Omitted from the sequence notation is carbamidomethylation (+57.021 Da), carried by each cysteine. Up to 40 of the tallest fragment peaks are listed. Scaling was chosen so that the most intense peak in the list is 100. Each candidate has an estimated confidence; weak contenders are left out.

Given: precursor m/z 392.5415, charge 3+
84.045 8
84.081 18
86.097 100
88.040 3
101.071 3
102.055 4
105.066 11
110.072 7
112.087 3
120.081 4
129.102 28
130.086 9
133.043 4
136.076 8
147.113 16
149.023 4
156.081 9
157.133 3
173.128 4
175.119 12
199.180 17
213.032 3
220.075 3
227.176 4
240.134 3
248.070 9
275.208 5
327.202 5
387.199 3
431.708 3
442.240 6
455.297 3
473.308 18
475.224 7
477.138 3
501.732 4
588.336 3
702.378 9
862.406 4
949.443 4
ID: ILSCNDPTKK (prob. 99%)
Mods: only the fixed ones | Chemical formula: C49H86N14O17S | Theoretical neutral mass: 1174.6016 Da | Bond coverage: 7 of 9 | Organism: Mus musculus | Residues whose order the peaks leave open: P7-T8
What each peak is: 147.113 y1, 275.208 y2, 473.308 y4, 588.336 y5, 702.378 y6, 862.406 y7, 431.708 y7^2+, 949.443 y8, 475.224 y8^2+, 227.176 b2, 129.102 y1-H2O, 130.086 y1-NH3, 455.297 y4-H2O, 199.180 a2, 220.075 internal SC-CO, 248.070 internal SC, 327.202 internal PTK, 477.138 internal SCND, 84.081 imm. K-NH3, 86.097 imm. L/I, 88.040 imm. D, 133.043 imm. C(cam)

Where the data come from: Organism of origin: Mus musculus. Recorded for this sample: material: whole brain lysate immunoprecipitate; treatment: anti-Gαo IP, GTPγS; dose: 100 µM nucleotide; extract: gel plug in-gel tryptic digest. The protein sample was treated with trypsin for digestion. What were the spectra measured on? Q Exactive Plus.